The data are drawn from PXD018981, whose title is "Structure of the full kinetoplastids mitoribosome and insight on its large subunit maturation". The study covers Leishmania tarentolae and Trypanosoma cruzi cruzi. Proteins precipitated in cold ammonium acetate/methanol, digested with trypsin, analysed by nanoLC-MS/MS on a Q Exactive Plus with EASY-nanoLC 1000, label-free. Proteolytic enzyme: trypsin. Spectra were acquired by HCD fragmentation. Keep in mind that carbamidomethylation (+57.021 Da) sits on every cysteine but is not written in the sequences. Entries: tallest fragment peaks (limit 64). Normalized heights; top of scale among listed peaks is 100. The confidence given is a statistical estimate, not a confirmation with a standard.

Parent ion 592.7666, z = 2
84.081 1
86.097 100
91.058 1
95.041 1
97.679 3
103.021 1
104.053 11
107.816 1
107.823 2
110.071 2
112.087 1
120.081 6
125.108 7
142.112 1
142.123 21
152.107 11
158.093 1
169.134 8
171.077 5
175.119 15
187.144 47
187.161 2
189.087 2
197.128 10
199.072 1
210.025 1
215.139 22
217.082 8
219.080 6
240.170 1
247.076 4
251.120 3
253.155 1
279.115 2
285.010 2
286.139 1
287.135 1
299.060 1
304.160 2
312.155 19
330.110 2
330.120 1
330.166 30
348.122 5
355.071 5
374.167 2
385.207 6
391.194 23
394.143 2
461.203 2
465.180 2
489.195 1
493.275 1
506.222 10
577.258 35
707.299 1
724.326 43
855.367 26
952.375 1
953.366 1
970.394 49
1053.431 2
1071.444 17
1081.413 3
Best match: LTDMFADSER
Confidence in the match: 0.99
Alternatives: -
Modified residues: none
Chemical formula: C49H77N13O19S
Intensity explained: 85%
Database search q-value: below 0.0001
Source protein: tRNA pseudouridine synthase A-like protein (LtaPh_1909300, A0A640KFM5)
Residues: 154-163
Measured neutral mass: 1183.519 Da
Residues the ladder does not order: none
Ions assigned: 86.10 (immonium L/I), 970.39 (y8), 187.14 (a2), 724.33 (y6), 577.26 (y5), 330.17 (b3), 855.37 (y7), 391.19 (y3), 215.14 (b2), 312.16 (b3-H2O), 1071.44 (y9), 175.12 (y1), 104.05 (immonium M), 197.13 (b2-H2O), 506.22 (y4), 217.08 (int TD), 219.08 (int DM-CO), 120.08 (immonium F), 348.12 (int TDM), 247.08 (int DM), 251.12 (int MF-CO), 394.14 (int DMF), 279.12 (int MF), 1053.43 (y9-H2O), 374.17 (y3-NH3), 461.20 (b4), 189.09 (int TD-CO), 304.16 (y2), 330.11 (int TDM-H2O), 465.18 (int DMFA), 158.09 (y1-NH3), 952.38 (y8-H2O), 287.14 (y2-NH3), 707.30 (y6-NH3), 489.20 (y4-NH3), 112.09 (immonium R-NH3), 199.07 (int TD-H2O), 953.37 (y8-NH3)